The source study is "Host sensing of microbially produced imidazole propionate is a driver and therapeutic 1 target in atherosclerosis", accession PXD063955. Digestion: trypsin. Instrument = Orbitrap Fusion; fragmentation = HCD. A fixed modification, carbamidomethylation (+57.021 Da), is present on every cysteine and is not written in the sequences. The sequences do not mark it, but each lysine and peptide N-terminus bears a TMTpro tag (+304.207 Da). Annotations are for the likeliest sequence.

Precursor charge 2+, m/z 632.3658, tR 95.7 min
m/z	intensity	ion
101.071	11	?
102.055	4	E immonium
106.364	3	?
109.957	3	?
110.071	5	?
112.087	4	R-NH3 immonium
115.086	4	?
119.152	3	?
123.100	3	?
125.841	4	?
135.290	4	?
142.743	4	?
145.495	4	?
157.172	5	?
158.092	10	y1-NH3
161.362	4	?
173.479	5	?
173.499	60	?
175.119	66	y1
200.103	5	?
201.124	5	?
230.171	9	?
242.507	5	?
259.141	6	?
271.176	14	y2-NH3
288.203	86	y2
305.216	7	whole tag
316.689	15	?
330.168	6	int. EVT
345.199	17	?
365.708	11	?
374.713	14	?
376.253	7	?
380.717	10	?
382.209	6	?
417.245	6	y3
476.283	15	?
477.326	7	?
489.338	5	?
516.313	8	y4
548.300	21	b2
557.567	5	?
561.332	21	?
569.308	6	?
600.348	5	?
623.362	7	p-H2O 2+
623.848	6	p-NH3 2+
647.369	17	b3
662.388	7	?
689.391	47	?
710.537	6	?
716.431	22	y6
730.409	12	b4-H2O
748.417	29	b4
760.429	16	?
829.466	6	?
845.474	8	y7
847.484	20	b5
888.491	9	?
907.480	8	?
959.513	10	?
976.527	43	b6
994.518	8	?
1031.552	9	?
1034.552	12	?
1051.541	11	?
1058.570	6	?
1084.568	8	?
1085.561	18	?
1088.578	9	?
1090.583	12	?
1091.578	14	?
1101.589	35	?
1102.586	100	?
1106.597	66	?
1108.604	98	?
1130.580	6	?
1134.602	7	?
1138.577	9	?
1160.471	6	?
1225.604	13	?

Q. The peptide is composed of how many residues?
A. The peptide has 8 residues.

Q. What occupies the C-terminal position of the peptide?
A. R = arginine.

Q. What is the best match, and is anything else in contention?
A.
- NEVTVELR (99%)
Looks chimeric with: AAGGAGAQVGGSISSGSSASSVTVTR [z=4] - 476.283 [y4] | 561.332 [b4] | 662.388 [y6] | 689.391 [b6] | 760.429 [b7] | 888.491 [b8] | 907.480 [y9] | 994.518 [y10] | 1051.541 [y11] | 1138.577 [y12] | 1225.604 [y13]